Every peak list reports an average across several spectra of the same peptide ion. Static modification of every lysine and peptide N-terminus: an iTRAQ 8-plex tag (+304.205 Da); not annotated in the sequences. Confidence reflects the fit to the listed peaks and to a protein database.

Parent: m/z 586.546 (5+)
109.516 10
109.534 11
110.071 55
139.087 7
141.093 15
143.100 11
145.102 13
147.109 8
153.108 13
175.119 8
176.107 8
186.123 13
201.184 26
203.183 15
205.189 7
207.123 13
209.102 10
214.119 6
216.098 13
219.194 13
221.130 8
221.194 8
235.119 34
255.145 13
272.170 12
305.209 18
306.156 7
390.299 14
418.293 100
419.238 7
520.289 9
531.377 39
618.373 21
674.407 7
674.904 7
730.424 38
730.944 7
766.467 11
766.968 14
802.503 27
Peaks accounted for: 110.07 immonium H | 175.12 y1 | 186.12 NV-CO internal | 207.12 PH-CO internal | 209.10 HA internal | 214.12 NV internal | 216.10 TN internal | 235.12 PH internal | 255.15 y2-NH3 | 272.17 y2 | 305.21 whole tag | 306.16 PHA internal | 390.30 a1 | 418.29 b1 | 419.24 y3 | 520.29 y4 | 531.38 b2 | 674.41 y9++ | 674.90 y9++ M+1 | 730.42 y6 | 730.94 y10++ | 766.47 y11++ | 766.97 y11++ M+1
Ranked matches:
* IIFTNVGNPHALGQKPLTFPR: near certain
Modifications: only the fixed ones
Calculated monoisotopic mass: 2927.6959 Da
Explained intensity: 67%
Order not fixed by the main ion series: F3-H10, G13-K15, P16-L17

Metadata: Source species: Arabidopsis thaliana. Fragmentation was carried out by HCD.